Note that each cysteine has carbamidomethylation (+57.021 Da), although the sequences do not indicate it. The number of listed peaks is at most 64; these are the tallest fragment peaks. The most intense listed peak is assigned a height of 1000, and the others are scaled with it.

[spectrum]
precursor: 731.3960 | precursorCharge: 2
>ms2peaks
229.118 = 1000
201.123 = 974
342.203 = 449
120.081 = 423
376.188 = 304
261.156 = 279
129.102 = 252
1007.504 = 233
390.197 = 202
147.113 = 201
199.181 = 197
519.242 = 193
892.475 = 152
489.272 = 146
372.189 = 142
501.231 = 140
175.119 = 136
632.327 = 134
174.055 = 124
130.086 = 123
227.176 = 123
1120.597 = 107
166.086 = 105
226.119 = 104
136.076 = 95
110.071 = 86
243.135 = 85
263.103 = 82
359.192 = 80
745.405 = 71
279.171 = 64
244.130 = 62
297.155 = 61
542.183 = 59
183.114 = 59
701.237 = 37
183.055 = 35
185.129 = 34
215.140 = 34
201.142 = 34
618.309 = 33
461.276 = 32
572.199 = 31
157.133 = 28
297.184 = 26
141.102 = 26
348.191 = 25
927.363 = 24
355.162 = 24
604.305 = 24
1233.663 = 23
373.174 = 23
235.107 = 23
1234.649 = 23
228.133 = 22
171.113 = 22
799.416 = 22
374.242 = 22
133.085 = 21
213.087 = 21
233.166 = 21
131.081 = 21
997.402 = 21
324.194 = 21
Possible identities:
- DLLLDFLIEENK	99%
Mods: none | Formula: C67H108N14O22 | Calculated mass: 1460.7763 Da | Bond coverage: 10 of 11 | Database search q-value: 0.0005 | Observed mass: 1460.777 Da
Peak identities:
| m/z | ion |
|---|---|
| 120.081 | imm(F) |
| 129.102 | y1-H2O |
| 130.086 | y1-NH3 |
| 147.113 | y1 |
| 199.181 | int(LL-CO) |
| 201.123 | a2 |
| 215.140 | int(IE-CO) |
| 227.176 | int(LL) |
| 229.118 | b2 |
| 235.107 | int(DF-CO) |
| 243.135 | int(IE) |
| 244.130 | y2-NH3 |
| 261.156 | y2 |
| 263.103 | int(DF) |
| 324.194 | b3-H2O |
| 342.203 | b3 |
| 372.189 | y3-H2O |
| 373.174 | y3-NH3 |
| 374.242 | int(FLI) |
| 376.188 | int(LDF) |
| 390.197 | y3 |
| 489.272 | int(LLDF) |
| 501.231 | y4-H2O |
| 519.242 | y4 |
| 632.327 | y5 |
| 745.405 | y6 |
| 892.475 | y7 |
| 1007.504 | y8 |
| 1120.597 | y9 |
| 1233.663 | y10 |

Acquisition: The study's record names Spodoptera frugiperda and Trichoplusia ni. Conditions of this sample: strain: Sf21; material: cells; extract: tryptic peptides, high pH reversed-phase prefractionated; method: MaxQuant Andromeda peak list, HCD FTMS. Digested with trypsin. Where isotope peaks gave a fragment's charge, it was converted to its singly charged m/z.